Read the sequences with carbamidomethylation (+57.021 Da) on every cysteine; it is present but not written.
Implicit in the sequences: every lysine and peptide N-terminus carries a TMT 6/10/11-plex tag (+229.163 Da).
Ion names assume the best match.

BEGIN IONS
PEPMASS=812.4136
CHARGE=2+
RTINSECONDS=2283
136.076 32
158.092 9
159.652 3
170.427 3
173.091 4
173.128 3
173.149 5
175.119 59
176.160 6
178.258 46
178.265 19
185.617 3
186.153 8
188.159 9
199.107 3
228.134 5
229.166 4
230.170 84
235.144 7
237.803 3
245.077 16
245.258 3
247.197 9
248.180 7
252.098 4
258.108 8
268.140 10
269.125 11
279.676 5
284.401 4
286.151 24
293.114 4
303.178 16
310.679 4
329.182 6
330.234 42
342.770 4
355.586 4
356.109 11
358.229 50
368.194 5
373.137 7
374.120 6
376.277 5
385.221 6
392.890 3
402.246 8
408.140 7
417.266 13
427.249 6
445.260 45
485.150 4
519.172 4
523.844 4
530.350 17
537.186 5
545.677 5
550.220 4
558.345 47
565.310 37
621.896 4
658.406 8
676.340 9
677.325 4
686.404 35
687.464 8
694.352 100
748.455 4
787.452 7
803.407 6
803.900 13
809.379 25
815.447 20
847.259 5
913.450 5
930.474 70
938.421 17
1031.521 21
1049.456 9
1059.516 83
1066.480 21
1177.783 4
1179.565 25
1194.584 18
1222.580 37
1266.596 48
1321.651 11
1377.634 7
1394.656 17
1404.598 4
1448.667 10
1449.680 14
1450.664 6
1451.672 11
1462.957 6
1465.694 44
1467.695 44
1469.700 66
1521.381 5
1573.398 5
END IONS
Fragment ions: 175.119 [y1 +R], 303.178 [y2 +Q], 402.246 [y3 +V], 565.310 [y4 +Y], 694.352 [y5 +E], 809.379 [y6 +D], 938.421 [y7 +E], 1066.480 [y8 +Q], 1179.565 [y9 +I], 1266.596 [y10 +S], 358.229 [b1 +Q], 445.260 [b2 +S], 558.345 [b3 +I], 686.404 [b4 +Q], 815.447 [b5 +E], 930.474 [b6 +D], 1059.516 [b7 +E], 1222.580 [b8 +Y], 1321.651 [b9 +V], 158.092 [y1-NH3], 286.151 [y2-NH3], 385.221 [y3-NH3], 676.340 [y5-H2O], 677.325 [y5-NH3], 1049.456 [y8-NH3], 427.249 [b2-H2O], 913.450 [b6-NH3], 330.234 [a1], 417.266 [a2], 530.350 [a3], 658.406 [a4], 787.452 [a5], 1031.521 [a7], 1194.584 [a8], 803.407 [precursor-H2O²⁺], 803.900 [precursor-NH3²⁺], 228.134 [int VQ], 245.077 [int ED], 258.108 [int QE], 293.114 [int EY], 329.182 [int SIQ], 356.109 [int EDE-H2O], 373.137 [int QED], 374.120 [int EDE], 408.140 [int DEY], 537.186 [int EDEY], 136.076 [Y immonium], 230.170 [cleaved tag]
Sequence: QSIQEDEYVQR
Match probability: 0.99
Mods: only the fixed ones | Chemical formula: C66[13C]4H111N18[15N]O25 | Matched intensity: 70% | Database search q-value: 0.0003 | Neutral mass: 1622.813 Da | Order taken from the database: none

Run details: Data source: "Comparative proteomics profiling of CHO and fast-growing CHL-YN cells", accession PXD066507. Species of origin: Cricetulus griseus. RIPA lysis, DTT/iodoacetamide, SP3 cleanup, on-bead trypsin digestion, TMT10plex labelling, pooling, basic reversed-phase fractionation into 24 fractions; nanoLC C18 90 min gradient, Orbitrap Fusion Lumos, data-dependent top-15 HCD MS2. Conditions of this sample: tmt channels: CHO-K1-IgG cells, CHL-YN-IgG cells, lung tissue (triplicates); fraction: 23. Peptides were generated by digestion with trypsin. Instrument = Orbitrap Fusion Lumos; fragmentation = HCD.